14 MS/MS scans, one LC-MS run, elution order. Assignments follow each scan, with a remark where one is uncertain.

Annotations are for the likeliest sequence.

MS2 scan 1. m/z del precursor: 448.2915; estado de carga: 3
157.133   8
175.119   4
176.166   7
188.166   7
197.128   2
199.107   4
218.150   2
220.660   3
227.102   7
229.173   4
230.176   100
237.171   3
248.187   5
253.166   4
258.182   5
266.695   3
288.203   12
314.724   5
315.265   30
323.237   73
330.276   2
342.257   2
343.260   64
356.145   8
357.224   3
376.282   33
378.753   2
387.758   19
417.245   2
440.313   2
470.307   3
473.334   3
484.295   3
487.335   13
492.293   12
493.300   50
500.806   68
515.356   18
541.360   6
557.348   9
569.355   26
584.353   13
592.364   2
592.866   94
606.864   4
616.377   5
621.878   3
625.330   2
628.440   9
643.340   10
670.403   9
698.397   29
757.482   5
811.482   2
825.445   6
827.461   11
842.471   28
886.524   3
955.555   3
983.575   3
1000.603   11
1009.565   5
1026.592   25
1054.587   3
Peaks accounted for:
m/z 323.237: y3++
m/z 500.806: y6++
m/z 343.260: b1
m/z 376.282: y1
m/z 315.265: a1
m/z 698.397: b4
m/z 569.355: b3
m/z 387.758: y4++
m/z 515.356: y2-NH3
m/z 492.293: y6-NH3++
m/z 1000.603: y6
m/z 670.403: a4
m/z 628.440: y3-NH3
m/z 227.102: internal PE
m/z 541.360: a3
m/z 757.482: y4-NH3
m/z 258.182: y2-NH3++
m/z 314.724: y3-NH3++
m/z 199.107: internal PE-CO
m/z 484.295: b6++
m/z 983.575: y6-NH3
m/z 886.524: y5-NH3
m/z 266.695: y2++
m/z 440.313: b2
m/z 378.753: y4-H2O++
m/z 811.482: b5
Matches:
1. [TMT6plex]-IPEELRK[TMT6plex], secure
Error: +10.5 ppm
Bonds covered: 6 of 6
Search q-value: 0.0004
Organism: Escherichia coli

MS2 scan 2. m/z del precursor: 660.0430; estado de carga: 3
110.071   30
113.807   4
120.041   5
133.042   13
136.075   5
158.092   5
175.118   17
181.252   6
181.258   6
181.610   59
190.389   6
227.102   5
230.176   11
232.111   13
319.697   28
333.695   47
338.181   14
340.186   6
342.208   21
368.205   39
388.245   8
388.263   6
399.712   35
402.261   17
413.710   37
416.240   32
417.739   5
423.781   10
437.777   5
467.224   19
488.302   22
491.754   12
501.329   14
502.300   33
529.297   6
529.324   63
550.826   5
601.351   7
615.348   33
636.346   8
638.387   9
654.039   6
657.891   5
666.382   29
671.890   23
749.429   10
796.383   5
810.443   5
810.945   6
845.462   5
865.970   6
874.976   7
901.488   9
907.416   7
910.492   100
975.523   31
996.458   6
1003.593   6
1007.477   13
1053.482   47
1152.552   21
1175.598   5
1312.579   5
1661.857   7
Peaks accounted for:
m/z 615.348: b7++
m/z 502.300: b5++
m/z 975.523: y8
m/z 671.890: b8++
m/z 175.118: y1
m/z 402.261: b3++
m/z 749.429: y6
m/z 636.346: y5
m/z 1003.593: b5
m/z 810.945: b10++ M+1
m/z 654.039: p-H2O+++
m/z 136.075: imm(Y)
m/z 810.443: b10++
m/z 158.092: y1-NH3
m/z 437.777: b4++
m/z 550.826: b6++
m/z 1175.598: y10
Matches:
1. [TMT6plex]-SK[TMT6plex]EAEPEIYNAIR, secure
Error: +6.8 ppm
Bonds covered: 8 of 12
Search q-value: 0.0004
Organism: Escherichia coli

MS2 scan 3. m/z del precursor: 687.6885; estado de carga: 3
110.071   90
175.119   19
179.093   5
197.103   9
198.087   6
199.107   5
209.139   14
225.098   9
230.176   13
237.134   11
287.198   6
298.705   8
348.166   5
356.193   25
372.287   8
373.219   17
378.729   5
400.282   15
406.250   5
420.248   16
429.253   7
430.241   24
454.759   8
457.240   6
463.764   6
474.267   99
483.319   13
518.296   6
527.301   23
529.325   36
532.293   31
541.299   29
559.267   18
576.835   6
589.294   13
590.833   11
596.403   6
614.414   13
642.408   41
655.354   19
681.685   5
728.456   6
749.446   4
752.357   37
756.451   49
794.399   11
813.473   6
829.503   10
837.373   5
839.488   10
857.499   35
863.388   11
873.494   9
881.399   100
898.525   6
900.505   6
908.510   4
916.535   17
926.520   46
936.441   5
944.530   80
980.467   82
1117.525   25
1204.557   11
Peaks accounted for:
m/z 881.399: y7
m/z 474.267: y4
m/z 110.071: imm(H)
m/z 980.467: y8
m/z 944.530: b7
m/z 756.451: b5
m/z 926.520: b7-H2O
m/z 642.408: b4
m/z 752.357: y6
m/z 529.325: b3
m/z 857.499: b6
m/z 532.293: b8-H2O++
m/z 541.299: b8++
m/z 356.193: y3-NH3
m/z 1117.525: y9
m/z 175.119: y1
m/z 655.354: b10++
m/z 559.267: y9++
m/z 916.535: a7
m/z 373.219: y3
m/z 400.282: b2
m/z 209.139: internal HV-CO
m/z 589.294: y5
m/z 1204.557: y10
m/z 863.388: y7-H2O
m/z 590.833: b9++
m/z 794.399: b12++
m/z 237.134: internal HV
m/z 839.488: b6-H2O
m/z 829.503: a6
m/z 225.098: internal SH
m/z 197.103: internal SH-CO
m/z 372.287: a2
m/z 728.456: a5
m/z 457.240: y4-NH3
m/z 681.685: p-H2O+++
m/z 199.107: internal TP
Matches:
1. [TMT6plex]-GIT[Formyl]INTSHVEYDTPTR, probable
Error: +2.9 ppm
Bonds covered: 13 of 15
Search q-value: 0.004
Organism: Escherichia coli

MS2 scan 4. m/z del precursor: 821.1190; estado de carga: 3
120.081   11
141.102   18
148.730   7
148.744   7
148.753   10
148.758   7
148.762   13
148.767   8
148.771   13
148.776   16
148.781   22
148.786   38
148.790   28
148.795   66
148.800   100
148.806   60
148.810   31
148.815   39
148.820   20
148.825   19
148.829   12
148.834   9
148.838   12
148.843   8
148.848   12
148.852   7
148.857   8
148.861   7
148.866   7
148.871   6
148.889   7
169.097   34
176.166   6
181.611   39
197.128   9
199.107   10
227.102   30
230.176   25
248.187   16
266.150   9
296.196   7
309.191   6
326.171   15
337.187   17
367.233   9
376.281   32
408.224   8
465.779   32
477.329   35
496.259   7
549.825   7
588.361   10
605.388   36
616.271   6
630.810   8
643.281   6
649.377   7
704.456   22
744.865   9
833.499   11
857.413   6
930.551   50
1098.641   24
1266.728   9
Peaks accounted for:
m/z 930.551: y6
m/z 605.388: y3
m/z 477.329: y2
m/z 376.281: y1
m/z 465.779: y6++
m/z 1098.641: y8
m/z 704.456: y4
m/z 337.187: internal APAP
m/z 326.171: internal PEV
m/z 120.081: imm(F)
m/z 833.499: y5
m/z 588.361: y3-NH3
m/z 266.150: internal PAP
m/z 1266.728: y10
m/z 367.233: internal APVV
m/z 549.825: y8++
m/z 296.196: internal PVV
m/z 857.413: b9
m/z 643.281: b7-H2O
Matches:
1. FGQGEAAPVVAPAPAPAPEVQTK[TMT6plex], probable
Error: +5.5 ppm
Bonds covered: 9 of 22
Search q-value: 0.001
Organism: Escherichia coli

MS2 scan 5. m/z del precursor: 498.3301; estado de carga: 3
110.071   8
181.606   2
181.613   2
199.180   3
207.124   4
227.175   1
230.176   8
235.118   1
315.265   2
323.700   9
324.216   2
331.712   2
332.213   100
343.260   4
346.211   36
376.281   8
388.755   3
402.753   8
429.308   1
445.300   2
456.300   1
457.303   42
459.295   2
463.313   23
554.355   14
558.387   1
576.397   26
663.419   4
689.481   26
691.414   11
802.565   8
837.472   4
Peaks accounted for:
m/z 457.303: b2
m/z 346.211: b4++
m/z 576.397: y3
m/z 689.481: y4
m/z 463.313: y2
m/z 554.355: b3
m/z 691.414: b4
m/z 376.281: y1
m/z 402.753: b5++
m/z 110.071: imm(H)
m/z 802.565: y5
m/z 343.260: b1
m/z 663.419: a4
m/z 459.295: b6++
m/z 315.265: a1
m/z 445.300: y2-H2O
m/z 429.308: a2
m/z 558.387: y3-H2O
Matches:
1. [TMT6plex]-INPHIILSK[TMT6plex], secure
Error: +9.5 ppm
Bonds covered: 8 of 8
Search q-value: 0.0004
Organism: Escherichia coli

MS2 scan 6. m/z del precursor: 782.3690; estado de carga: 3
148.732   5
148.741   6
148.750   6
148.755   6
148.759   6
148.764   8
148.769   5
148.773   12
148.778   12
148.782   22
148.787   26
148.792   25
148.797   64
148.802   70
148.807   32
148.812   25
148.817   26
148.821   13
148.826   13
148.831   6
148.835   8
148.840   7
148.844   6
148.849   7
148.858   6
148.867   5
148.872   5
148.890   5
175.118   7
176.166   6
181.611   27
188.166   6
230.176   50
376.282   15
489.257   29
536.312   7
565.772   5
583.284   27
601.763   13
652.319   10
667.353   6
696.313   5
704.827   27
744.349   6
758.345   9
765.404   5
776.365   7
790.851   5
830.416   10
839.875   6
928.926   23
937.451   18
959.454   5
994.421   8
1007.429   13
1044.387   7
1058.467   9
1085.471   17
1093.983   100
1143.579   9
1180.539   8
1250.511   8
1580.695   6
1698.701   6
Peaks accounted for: no assignments
Matches: unknown

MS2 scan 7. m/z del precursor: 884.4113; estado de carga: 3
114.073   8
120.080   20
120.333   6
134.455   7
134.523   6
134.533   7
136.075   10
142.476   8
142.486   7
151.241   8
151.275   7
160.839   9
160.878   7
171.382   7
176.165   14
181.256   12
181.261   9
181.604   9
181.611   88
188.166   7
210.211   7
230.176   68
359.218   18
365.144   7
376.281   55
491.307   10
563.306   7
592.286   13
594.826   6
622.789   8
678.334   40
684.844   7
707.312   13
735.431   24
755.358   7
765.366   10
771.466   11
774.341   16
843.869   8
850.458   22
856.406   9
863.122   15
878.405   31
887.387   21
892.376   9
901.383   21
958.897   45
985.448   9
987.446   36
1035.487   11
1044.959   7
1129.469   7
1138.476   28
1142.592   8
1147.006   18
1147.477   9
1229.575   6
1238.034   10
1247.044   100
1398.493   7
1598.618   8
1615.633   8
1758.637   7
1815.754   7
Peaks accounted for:
m/z 376.281: y1
m/z 678.334: b4
m/z 987.446: y15++
m/z 878.405: p-H2O+++
m/z 1138.476: y18-NH3++
m/z 735.431: y4
m/z 850.458: y5
m/z 887.387: y13++
m/z 120.080: imm(F)
m/z 359.218: b1
m/z 1147.006: y18++
m/z 774.341: y11++
m/z 765.366: b5
m/z 491.307: y2
m/z 622.789: y8++
m/z 563.306: b3
m/z 1044.959: y16++
Matches:
1. [TMT6plex]-EGFDSLPESSEQEDDMLDK[TMT6plex] with a sodium ion in place of a proton (+21.982 Da) (unlocalised), probable
Organism: Escherichia coli

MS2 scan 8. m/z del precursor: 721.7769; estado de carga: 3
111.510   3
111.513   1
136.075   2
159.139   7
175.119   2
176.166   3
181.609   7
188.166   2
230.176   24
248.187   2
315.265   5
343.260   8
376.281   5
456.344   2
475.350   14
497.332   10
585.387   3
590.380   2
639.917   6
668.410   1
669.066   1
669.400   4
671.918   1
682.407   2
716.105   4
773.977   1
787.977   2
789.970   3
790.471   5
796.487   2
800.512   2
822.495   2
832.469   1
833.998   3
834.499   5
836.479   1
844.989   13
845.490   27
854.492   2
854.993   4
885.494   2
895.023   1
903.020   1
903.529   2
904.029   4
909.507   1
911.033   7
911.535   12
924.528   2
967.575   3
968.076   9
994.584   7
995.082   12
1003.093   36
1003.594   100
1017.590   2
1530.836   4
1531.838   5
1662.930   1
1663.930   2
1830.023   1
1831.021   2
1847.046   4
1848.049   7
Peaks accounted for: no assignments
Matches: no peptide assigned

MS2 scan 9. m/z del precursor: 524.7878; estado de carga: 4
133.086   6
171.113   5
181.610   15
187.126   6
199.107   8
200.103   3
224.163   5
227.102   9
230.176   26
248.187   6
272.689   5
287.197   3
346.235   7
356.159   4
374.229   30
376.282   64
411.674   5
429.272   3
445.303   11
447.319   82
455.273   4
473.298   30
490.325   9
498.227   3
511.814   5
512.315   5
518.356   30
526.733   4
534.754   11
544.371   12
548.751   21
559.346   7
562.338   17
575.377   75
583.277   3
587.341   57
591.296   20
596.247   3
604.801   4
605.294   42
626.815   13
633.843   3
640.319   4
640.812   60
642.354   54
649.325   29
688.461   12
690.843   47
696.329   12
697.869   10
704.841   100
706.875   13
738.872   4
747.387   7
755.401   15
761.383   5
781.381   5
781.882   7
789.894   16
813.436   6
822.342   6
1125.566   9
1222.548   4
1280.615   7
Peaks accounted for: no assignments
Matches: no reliable match

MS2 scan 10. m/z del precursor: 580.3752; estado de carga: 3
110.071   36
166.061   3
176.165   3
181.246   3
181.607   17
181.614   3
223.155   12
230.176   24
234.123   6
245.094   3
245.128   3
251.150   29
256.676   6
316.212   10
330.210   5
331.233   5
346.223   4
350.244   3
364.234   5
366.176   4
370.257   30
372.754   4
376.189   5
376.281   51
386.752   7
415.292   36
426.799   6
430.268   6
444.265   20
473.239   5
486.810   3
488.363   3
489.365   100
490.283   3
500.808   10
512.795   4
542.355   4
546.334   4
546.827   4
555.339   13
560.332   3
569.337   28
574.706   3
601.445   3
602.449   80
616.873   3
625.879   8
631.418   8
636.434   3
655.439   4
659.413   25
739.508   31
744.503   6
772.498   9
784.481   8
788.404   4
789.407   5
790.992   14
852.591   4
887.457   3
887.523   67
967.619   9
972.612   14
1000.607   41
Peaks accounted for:
m/z 489.365: y2
m/z 602.449: y3
m/z 887.523: b6
m/z 376.281: y1
m/z 1000.607: b7
m/z 110.071: imm(H)
m/z 415.292: b2
m/z 739.508: y4
m/z 370.257: y4++
m/z 251.150: internal LH
m/z 569.337: b8++
m/z 659.413: b4
m/z 444.265: b6++
m/z 972.612: a7
m/z 223.155: internal LH-CO
m/z 500.808: b7++
m/z 772.498: b5
m/z 967.619: y6
m/z 631.418: a4
m/z 625.879: b9++
m/z 386.752: b5++
m/z 744.503: a5
m/z 426.799: y5++
m/z 256.676: b3++
m/z 376.189: internal FID
m/z 473.239: internal PFID
m/z 364.234: internal LHL
m/z 330.210: b4++
m/z 366.176: internal DLH
m/z 852.591: y5
m/z 560.332: b8-H2O++
m/z 245.128: internal PF
m/z 616.873: b9-H2O++
Matches:
1. K[TMT6plex]GPFIDLHLLK[TMT6plex], favoured
2. [TMT6plex]-KGPFIDLHLLK[TMT6plex], outside chance
Organism: Escherichia coli

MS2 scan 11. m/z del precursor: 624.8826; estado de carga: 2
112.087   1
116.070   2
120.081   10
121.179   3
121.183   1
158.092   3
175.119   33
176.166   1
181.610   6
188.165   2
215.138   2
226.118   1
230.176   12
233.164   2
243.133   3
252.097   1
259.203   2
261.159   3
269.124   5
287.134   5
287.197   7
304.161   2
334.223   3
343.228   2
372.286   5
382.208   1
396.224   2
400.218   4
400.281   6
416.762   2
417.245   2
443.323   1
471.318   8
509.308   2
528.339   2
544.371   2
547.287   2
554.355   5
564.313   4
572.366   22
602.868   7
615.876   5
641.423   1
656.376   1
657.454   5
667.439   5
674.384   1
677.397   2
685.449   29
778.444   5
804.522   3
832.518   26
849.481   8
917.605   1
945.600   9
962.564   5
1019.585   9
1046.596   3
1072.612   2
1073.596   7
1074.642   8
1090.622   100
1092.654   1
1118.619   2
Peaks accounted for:
m/z 175.119: y1
m/z 685.449: b5
m/z 832.518: b6
m/z 572.366: b4
m/z 120.081: imm(F)
m/z 945.600: b7
m/z 471.318: b3
m/z 1074.642: b8
m/z 849.481: y7
m/z 287.197: b1
m/z 400.281: b2
m/z 287.134: y2-NH3
m/z 657.454: a5
m/z 615.876: p-H2O++
m/z 372.286: a2
m/z 554.355: b4-H2O
m/z 778.444: y6
m/z 667.439: b5-H2O
m/z 962.564: y8
m/z 400.218: y3-NH3
m/z 564.313: y4
m/z 158.092: y1-NH3
m/z 804.522: a6
m/z 243.133: internal LE
m/z 261.159: internal IF
m/z 547.287: y4-NH3
m/z 677.397: y5
m/z 233.164: internal IF-CO
m/z 215.138: internal TI
m/z 417.245: y3
m/z 304.161: y2
m/z 443.323: a3
m/z 112.087: imm(R-NH3)
m/z 917.605: a7
Matches:
1. [TMT6plex]-GLATIFLER, secure
Error: +5.3 ppm
Bonds covered: 8 of 8
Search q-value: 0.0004
Organism: Escherichia coli

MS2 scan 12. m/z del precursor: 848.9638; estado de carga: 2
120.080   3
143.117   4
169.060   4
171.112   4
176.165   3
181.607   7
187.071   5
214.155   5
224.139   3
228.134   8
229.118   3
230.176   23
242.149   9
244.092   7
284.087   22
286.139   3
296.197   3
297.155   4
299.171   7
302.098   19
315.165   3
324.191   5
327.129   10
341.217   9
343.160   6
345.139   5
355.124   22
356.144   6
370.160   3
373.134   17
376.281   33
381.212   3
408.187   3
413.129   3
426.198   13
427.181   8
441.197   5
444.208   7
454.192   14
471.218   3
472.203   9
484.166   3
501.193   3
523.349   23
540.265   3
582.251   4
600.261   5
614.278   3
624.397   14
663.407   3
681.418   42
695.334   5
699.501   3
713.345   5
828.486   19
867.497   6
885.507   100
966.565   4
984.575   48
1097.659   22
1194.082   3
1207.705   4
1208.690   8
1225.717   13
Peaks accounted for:
m/z 885.507: y6
m/z 984.575: y7
m/z 681.418: y4
m/z 376.281: y1
m/z 523.349: y2
m/z 284.087: b3-H2O
m/z 1097.659: y8
m/z 355.124: b4-H2O
m/z 302.098: b3
m/z 828.486: y5
m/z 373.134: b4
m/z 624.397: y3
m/z 454.192: b5-H2O
m/z 1225.717: y9
m/z 472.203: b5
m/z 242.149: internal QL
m/z 341.217: internal VQL
m/z 228.134: internal VQ
m/z 1208.690: y9-NH3
m/z 444.208: a5
m/z 299.171: internal AVQ
m/z 244.092: internal GDA
m/z 343.160: internal GDAV
m/z 867.497: y6-H2O
m/z 713.345: b7
m/z 695.334: b7-H2O
m/z 345.139: a4
m/z 214.155: internal QL-CO
m/z 187.071: b2
m/z 600.261: b6
m/z 171.112: internal AV
m/z 582.251: b6-H2O
m/z 169.060: b2-H2O
m/z 143.117: internal AV-CO
m/z 966.565: y7-H2O
m/z 1207.705: y9-H2O
m/z 120.080: imm(F)
m/z 286.139: internal DAV
m/z 663.407: y4-H2O
Matches:
1. EGDAVQLVGFGTFK[TMT6plex], secure
Error: +5.6 ppm
Bonds covered: 12 of 13
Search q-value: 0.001
Organism: Escherichia coli

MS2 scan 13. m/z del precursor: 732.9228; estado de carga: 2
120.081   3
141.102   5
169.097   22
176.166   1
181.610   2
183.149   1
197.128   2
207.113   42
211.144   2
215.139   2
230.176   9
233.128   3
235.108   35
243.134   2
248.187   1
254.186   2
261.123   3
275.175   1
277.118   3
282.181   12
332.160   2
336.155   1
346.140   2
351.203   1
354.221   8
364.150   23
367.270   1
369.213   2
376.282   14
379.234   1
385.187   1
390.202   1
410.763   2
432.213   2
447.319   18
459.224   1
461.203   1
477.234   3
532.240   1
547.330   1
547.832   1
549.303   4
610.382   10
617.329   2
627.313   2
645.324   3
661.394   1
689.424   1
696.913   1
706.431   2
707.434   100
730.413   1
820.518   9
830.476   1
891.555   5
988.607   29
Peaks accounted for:
m/z 707.434: y4
m/z 207.113: a2
m/z 235.108: b2
m/z 988.607: y7
m/z 364.150: b3
m/z 169.097: internal PA
m/z 447.319: y2
m/z 376.282: y1
m/z 282.181: internal LPA
m/z 610.382: y3
m/z 820.518: y5
m/z 141.102: internal PA-CO
m/z 891.555: y6
m/z 233.128: internal PY-CO
m/z 120.081: imm(F)
m/z 277.118: internal FE
m/z 645.324: b6
m/z 477.234: b4
m/z 261.123: internal PY
m/z 332.160: internal PYA
m/z 346.140: b3-H2O
m/z 215.139: internal EL-CO
m/z 211.144: internal LP
m/z 243.134: internal EL
m/z 410.763: y5++
m/z 617.329: a6
m/z 627.313: b6-H2O
m/z 390.202: internal FEL
m/z 336.155: a3
m/z 183.149: internal LP-CO
m/z 379.234: internal PALP
m/z 689.424: y4-H2O
m/z 459.224: b4-H2O
Matches:
1. SFELPALPYAK[TMT6plex], secure
Error: +5.7 ppm
Bonds covered: 9 of 10
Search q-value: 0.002
Organism: Escherichia coli

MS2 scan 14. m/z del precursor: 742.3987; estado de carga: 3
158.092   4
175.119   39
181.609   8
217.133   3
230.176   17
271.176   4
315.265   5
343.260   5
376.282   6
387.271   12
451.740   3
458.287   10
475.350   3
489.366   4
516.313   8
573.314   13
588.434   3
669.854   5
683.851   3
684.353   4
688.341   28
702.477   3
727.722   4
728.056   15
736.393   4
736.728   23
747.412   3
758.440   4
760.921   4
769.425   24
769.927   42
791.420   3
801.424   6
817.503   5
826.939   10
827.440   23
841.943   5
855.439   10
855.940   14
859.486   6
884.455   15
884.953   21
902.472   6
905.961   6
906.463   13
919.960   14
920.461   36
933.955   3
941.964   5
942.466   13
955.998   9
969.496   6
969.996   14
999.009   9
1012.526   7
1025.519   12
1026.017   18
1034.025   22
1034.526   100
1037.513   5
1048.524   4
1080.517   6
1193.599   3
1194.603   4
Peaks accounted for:
m/z 769.927: y13++ M+1
m/z 175.119: y1
m/z 688.341: b4
m/z 769.425: y13++
m/z 736.728: p-NH3+++
m/z 884.953: y15++ M+1
m/z 884.455: y15++
m/z 573.314: b3
m/z 387.271: y3
m/z 458.287: b2
m/z 826.939: y14++
m/z 516.313: y4
m/z 801.424: b5
m/z 859.486: y7
m/z 902.472: b6
m/z 1080.517: y9-NH3
m/z 343.260: b1
m/z 941.964: y16++
m/z 158.092: y1-NH3
m/z 271.176: y2-NH3
m/z 760.921: y13-NH3++
m/z 736.393: p-H2O+++
m/z 1194.603: y10-NH3 M+1
m/z 758.440: y6
m/z 1193.599: y10-NH3
Matches:
1. [TMT6plex]-IDDDLTLLSETLEEVLR and a sodium ion in place of a proton (+21.982 Da), position not fixed by the fragments, probable
Organism: Escherichia coli

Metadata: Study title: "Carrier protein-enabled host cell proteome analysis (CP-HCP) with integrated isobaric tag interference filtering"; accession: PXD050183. The material is from Escherichia coli. Sample conditions: strain: DH5-alpha; material: cell lysate digest; medium: LB broth. Peptides were produced with trypsin as the protease. Measured on Orbitrap Fusion (HCD).